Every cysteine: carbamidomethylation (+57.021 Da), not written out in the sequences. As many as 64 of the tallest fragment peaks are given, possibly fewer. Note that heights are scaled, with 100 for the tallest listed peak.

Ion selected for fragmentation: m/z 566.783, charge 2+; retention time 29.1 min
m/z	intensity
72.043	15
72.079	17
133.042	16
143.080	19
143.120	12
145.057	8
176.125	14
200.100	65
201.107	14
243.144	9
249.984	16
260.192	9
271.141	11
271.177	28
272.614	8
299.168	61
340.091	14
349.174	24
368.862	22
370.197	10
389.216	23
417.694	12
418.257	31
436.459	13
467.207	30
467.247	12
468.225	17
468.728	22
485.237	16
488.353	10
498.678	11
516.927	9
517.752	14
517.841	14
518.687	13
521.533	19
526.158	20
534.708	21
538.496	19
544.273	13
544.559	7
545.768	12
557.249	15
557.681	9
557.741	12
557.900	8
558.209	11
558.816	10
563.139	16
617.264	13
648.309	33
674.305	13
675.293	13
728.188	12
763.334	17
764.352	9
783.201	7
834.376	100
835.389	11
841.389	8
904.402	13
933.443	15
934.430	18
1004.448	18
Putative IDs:
1. AGAVADCVVDR: probable
Modifications: only the fixed ones
Formula: C45H77N15O17S
Calculated mass: 1131.5343 Da
Backbone bonds with an ion: 5 of 10
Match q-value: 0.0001
Taxon: Haloferax mediterranei
Identified fragments:
imm(V)	72.079
imm(C(cam))	133.042
b3	200.100
a4	271.177
b4	299.168
y3	389.216
y7^2	417.694
b6	485.237
y5	648.309
y6	763.334
y7	834.376
y8	933.443

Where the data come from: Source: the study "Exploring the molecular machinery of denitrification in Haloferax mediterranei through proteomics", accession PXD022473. The sample was taken from Haloferax mediterranei ATCC 33500. The sample: strain: R-4 (ATCC 33500); material: membrane fraction (detergent micelles); genotype: wild type; treatment: anaerobic with 50 mM nitrate (denitrifying); time: 6 days anaerobic incubation; medium: 20% salt water with 0.5% yeast extract; extract: Triton X-100 solubilised membrane proteins; method: reversed-phase peptide LC, positive ESI QTOF, Auto MS/MS. Digestion was done with trypsin. Ion dissociation was performed by CID.